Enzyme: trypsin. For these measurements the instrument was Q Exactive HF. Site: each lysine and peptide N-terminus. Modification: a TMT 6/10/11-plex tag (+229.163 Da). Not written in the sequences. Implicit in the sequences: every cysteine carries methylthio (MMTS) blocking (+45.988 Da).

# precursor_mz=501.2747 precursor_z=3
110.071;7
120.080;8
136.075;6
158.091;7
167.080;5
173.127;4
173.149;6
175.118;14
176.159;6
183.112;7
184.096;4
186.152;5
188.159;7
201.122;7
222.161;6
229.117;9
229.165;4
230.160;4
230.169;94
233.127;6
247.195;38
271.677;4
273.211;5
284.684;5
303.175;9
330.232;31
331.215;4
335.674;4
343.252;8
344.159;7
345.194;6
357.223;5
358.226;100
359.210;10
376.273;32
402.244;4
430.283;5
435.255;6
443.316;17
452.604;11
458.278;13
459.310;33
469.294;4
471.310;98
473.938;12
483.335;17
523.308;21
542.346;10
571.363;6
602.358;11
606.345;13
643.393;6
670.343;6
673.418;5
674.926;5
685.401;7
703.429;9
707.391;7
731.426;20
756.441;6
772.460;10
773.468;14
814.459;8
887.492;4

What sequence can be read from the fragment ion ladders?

The precursor sits at m/z 501.2747 with charge 3+, so the neutral mass is 1500.802 Da.

y fragments, read from the C-terminus, starting with one water and one proton (19.018):
y1 376.273: +357.255 = K(+229.16)
y2 523.308: +147.035 = M(+15.99)
y3 670.343: +147.035 = M(+15.99)
From: last y ion; to: whole peptide (MH+); difference: 831.47 = a gap that this step does not resolve

b series | from N-terminus | start H+ (1.007):
b1 358.226: +357.219 = Q with the terminal +229.16
b2 471.310: +113.084 = L/I
b4 731.426: +260.116 = a gap consistent with L/I + M(+15.99), or P + Y

Between the cleavages of b 731.426 and y 670.343, by the precursor mass: 101.05 = T

Together the steps give QL(260.116 Da)TM[Oxidation]M[Oxidation]K, with each open stretch written as its mass. Read L as L or I.

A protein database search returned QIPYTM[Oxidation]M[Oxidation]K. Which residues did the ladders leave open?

PY accounts for the 260.116 gap (calc. 260.116).
Its calculated mass is 1500.809 Da, and the precursor gives 1500.802.

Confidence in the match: 0.99
Identified fragments: 358.226 [b1], 471.310 [b2], 230.169 [intact tag], 459.310 [y2-64], 376.273 [y1], 330.232 [a1], 523.308 [y2], 731.426 [b4], 443.316 [a2], 606.345 [y3-64], 703.429 [a4], 814.459 [b5-18], 707.391 [y4-64], 136.075 [immonium Y], 670.343 [y3], 335.674 [y3^2]